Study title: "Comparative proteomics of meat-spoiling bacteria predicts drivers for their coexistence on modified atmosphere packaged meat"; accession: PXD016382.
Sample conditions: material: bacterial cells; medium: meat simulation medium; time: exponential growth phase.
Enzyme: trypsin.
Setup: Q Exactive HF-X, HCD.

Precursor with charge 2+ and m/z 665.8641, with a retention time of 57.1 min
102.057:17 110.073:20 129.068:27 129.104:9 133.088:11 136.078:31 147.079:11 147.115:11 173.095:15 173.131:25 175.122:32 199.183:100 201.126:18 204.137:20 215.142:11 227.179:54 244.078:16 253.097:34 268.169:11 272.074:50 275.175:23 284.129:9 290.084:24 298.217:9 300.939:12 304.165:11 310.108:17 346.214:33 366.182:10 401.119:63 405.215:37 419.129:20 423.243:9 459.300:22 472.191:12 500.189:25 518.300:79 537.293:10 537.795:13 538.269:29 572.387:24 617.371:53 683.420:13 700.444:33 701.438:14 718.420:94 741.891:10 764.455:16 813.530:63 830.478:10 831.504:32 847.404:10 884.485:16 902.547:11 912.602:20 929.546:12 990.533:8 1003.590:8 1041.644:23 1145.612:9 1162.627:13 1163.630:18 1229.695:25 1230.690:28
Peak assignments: 147.115 is y1 +K, 204.137 is y2 +G, 275.175 is y3 +A, 346.214 is y4 +A, 459.300 is y5 +L, 572.387 is y6 +L, 700.444 is y7 +Q, 813.530 is y8 +L, 912.602 is y9 +V, 1041.644 is y10 +E, 290.084 is b2 +EC[Carbamidomethyl], 419.129 is b3 +E, 129.104 is y1-H2O, 683.420 is y7-NH3, 272.074 is b2-H2O, 401.119 is b3-H2O, 500.189 is b4-H2O, 102.057 is a1
Leading candidate: EC[Carbamidomethyl]EVLQLLAAGK, high
Elemental formula: C57H99N15O19S | Error: +13.1 ppm | Matched intensity: 32% | Order taken from the database: E1-C2
Another precursor seems to contribute: LLATIHDPETALTVLTER, 3+, precursor 665.05. Ions: 175.122 is y1, 227.179 is b2, 298.217 is b3, 304.165 is y2, 405.215 is y3, 518.300 is y4, 617.371 is y5, 718.420 is y6, 831.504 is y7, 902.547 is y8, 990.533 is b9, 1003.590 is y9, 1162.627 is b11, 1229.695 is y11